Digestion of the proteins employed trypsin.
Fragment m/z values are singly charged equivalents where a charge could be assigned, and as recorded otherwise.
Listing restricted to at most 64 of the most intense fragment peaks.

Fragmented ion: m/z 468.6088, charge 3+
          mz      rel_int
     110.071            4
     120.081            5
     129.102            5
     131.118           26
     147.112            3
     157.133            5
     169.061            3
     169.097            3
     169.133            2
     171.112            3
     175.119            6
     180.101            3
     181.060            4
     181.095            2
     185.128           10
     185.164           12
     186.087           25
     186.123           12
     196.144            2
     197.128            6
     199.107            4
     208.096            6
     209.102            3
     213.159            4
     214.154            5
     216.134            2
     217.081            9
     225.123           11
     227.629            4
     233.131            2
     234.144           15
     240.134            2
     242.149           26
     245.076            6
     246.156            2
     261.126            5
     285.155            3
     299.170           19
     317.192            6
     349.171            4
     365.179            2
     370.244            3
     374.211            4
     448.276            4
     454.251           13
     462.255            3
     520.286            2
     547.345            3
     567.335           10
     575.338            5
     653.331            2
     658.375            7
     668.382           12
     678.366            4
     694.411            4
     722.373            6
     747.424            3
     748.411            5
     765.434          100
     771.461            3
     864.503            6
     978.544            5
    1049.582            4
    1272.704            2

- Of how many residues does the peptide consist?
  The peptide is 13 residues long.

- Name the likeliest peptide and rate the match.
  LQIANVPTIHAAR (99%)

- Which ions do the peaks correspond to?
  y1 175.119, y2 246.156, y3 317.192, y4 454.251, y4++ 227.629, y5 567.335, y6 668.382, y7 765.434, y8 864.503, y9 978.544, y10 1049.582, b2 242.149, y7-H2O 747.424, y7-NH3 748.411, y12-H2O 1272.704, b2-NH3 225.123, a2 214.154, int. IA-CO 157.133, int. VP-CO 169.133, int. PT-CO 171.112, int. PT-H2O 181.095, int. IA 185.128, int. AN 186.087, int. VP 197.128, int. PT 199.107, int. HA 209.102, int. ANV 285.155, int. IAN 299.170, int. PTIHA 520.286, Imm-H 110.071

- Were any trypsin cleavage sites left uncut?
  Count: 0.

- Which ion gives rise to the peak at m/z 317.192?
  That's y3 at m/z 317.192, in other words the last 3 residues (AAR), charge 1+.

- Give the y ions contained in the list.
  y1, y2, y3, y4, y5, y6, y7, y8, y9 and y10.

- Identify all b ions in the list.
  b2.